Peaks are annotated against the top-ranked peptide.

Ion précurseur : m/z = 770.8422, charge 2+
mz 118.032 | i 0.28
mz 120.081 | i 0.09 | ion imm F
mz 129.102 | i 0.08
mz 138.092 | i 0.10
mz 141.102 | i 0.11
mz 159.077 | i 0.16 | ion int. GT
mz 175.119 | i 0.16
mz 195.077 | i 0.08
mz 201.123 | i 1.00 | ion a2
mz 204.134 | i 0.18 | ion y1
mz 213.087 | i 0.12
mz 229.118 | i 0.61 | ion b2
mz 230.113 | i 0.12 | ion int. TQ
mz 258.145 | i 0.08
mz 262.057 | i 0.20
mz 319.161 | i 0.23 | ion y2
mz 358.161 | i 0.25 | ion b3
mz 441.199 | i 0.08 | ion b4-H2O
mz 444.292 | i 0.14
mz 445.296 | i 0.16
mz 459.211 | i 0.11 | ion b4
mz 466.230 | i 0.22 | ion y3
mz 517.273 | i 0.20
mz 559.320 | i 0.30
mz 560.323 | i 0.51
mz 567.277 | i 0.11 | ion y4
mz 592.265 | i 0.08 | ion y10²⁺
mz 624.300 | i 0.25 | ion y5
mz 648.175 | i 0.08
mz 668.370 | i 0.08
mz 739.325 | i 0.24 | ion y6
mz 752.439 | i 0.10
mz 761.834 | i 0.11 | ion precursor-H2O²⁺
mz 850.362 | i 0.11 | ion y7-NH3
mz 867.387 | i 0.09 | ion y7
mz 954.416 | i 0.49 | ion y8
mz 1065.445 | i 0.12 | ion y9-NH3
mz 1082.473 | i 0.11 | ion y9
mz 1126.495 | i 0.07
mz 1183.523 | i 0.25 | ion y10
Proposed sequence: DLETQSQDGTFDK[Carbamidomethyl]
Confidence: 0.40
Competing matches: DLETQSQDGTFD[Carbamidomethyl]K, 0.35; something else, 0.25
Positional isomers that this scan does not fully resolve.
Measured neutral mass: 1539.670 Da

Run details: Sample conditions: method: data-dependent acquisition. The enzyme used for digestion was trypsin. Fragmentation used: HCD.